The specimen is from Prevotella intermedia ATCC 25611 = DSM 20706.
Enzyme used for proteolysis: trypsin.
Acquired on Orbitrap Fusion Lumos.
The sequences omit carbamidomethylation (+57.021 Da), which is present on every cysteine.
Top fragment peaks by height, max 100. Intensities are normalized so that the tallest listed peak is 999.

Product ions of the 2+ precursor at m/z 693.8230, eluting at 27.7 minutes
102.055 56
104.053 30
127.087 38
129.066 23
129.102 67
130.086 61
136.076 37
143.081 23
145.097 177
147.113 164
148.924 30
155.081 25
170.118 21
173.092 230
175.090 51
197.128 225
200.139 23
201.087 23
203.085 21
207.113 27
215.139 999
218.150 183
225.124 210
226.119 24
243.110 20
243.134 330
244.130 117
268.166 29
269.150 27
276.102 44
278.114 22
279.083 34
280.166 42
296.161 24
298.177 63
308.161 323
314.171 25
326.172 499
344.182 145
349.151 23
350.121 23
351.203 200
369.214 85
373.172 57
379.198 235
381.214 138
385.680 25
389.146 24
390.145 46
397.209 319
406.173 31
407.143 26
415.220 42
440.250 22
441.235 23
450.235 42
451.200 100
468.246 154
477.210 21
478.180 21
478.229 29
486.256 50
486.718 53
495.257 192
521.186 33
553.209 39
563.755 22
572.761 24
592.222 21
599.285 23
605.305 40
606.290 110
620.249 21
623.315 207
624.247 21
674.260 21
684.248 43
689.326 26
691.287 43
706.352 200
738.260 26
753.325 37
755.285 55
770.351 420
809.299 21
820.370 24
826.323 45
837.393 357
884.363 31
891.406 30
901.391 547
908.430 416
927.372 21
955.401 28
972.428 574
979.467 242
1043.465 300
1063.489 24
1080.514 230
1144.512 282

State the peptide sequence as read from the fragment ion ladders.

Converting the precursor at m/z 693.8230 (2+) to neutral mass gives 1385.631 Da.

Stepping through the y ions from the C-terminus, beginning from water plus a proton (19.018):
y1 147.113: +128.095 = K
y2 218.150: +71.037 = A
y3 381.214: +163.064 = Y
y4 495.257: +114.043 = N
y5 623.315: +128.058 = Q
y6 770.351: +147.036 = M(+15.99)
y7 901.391: +131.040 = M
y8 972.428: +71.037 = A
y9 1043.465: +71.037 = A
y10 1144.512: +101.047 = T
From the end of the y ladder to the whole peptide (MH+): 242.13 = perhaps E + L/I, or K + N (order unknown)

Take a proton (1.007) as the start and read the b series from the N-terminus:
b2 243.134: +242.127 = perhaps E + L/I, or K + N (order unknown)
b3 344.182: +101.048 = T
b4 415.220: +71.038 = A
b5 486.256: +71.036 = A

Result: [242.127 Da]TAAMM(ox)QNYAK, incomplete where a mass is shown.

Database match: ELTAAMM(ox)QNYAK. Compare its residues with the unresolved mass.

242.127: EL, 242.127 by calculation
The whole peptide comes to 1385.632 Da, against 1385.631 measured.

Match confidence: 99%
Peak identities: y1+ 147.113 | y2+ 218.150 | y3+ 381.214 | y4+ 495.257 | y5+ 623.315 | y6+ 770.351 | y6++ 385.680 | y7+ 901.391 | y7++ 451.200 | y8+ 972.428 | y8++ 486.718 | y9+ 1043.465 | y10+ 1144.512 | y10++ 572.761 | b2+ 243.134 | b3+ 344.182 | b4+ 415.220 | b5+ 486.256 | y1-H2O+ 129.102 | y1-NH3+ 130.086 | y2-H2O+ 200.139 | y4-NH3+ 478.229 | y5-NH3+ 606.290 | y6-CH4SO+ 706.352 | y6-NH3+ 753.325 | y7-CH4SO+ 837.393 | y7-NH3+ 884.363 | y8-CH4SO+ 908.430 | y8-NH3+ 955.401 | y9-CH4SO+ 979.467 | y10-CH4SO+ 1080.514 | y10-H2O++ 563.755 | b2-H2O+ 225.124 | b3-H2O+ 326.172 | b4-H2O+ 397.209 | b5-H2O+ 468.246 | b6-H2O+ 599.285 | a1+ 102.055 | a2+ 215.139 | AA internal 143.081 | TA-CO internal 145.097 | TA-H2O internal 155.081 | TA internal 173.092 | AM-CO internal 175.090 | AM internal 203.085 | TAA-H2O internal 226.119 | QN internal 243.110 | TAA internal 244.130 | M(ox)Q internal 276.102 | NY internal 278.114 | MM(ox) internal 279.083 | NYA internal 349.151 | AMM(ox) internal 350.121 | M(ox)QN internal 390.145 | QNY internal 406.173 | MM(ox)Q internal 407.143 | QNYA internal 477.210 | AMM(ox)Q internal 478.180 | MM(ox)QN internal 521.186 | M(ox)QNY internal 553.209 | imm. M 104.053 | imm. Y 136.076